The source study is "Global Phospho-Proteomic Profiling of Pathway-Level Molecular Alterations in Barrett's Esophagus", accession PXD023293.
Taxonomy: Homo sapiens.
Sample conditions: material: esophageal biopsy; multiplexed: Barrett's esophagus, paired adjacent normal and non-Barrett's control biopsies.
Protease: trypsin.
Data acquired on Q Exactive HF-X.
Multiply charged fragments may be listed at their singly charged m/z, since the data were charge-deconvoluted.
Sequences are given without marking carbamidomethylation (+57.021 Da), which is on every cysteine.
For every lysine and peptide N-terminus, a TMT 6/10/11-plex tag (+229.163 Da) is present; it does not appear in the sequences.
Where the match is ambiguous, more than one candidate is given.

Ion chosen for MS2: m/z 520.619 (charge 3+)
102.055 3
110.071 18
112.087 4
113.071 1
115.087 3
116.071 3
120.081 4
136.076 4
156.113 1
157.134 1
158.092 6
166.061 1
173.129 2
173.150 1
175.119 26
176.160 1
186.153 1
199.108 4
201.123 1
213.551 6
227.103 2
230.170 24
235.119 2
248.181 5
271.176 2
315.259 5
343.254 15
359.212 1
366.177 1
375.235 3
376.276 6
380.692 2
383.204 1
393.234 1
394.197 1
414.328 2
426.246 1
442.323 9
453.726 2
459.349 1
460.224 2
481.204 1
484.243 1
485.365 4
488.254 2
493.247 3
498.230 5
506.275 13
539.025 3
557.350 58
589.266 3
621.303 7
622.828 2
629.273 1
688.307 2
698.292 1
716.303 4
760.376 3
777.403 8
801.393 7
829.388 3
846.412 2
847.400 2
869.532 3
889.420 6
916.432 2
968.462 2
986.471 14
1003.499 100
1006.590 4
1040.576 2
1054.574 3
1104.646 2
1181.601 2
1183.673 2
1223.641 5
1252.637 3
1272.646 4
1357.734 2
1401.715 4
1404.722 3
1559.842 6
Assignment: LVDPERDMSLR
Estimated confidence: almost certain
Close rivals: nothing close
Mods: only the fixed ones
Source protein: Caprin-1 (CAPRIN1, Q14444)
Residues: 192-202
Neutral mass: 1558.835 Da
Residues the ladder does not order: none
Ion assignments:
  1003.499 y8
  557.350 b3
  175.119 y1
  230.170 whole tag
  343.254 b1
  986.471 y8-NH3
  506.275 y4
  442.323 b2
  777.403 y6
  621.303 y5
  889.420 y7-NH3
  1559.842 prec
  158.092 y1-NH3
  315.259 a1
  498.230 int. DPER
  716.303 int. PERDMS
  199.108 int. PE-CO
  112.087 R-NH3 immonium
  1272.646 b9
  1054.574 b7
  375.235 y3
  760.376 y6-NH3
  493.247 y8-H2O++
  102.055 E immonium
  227.103 int. PE
  173.129 int. SL-CO
  453.726 y7++
  271.176 y2-NH3
  380.692 y6-NH3++
  414.328 a2
  383.204 int. PER
  201.123 int. SL
  629.273 int. PERDM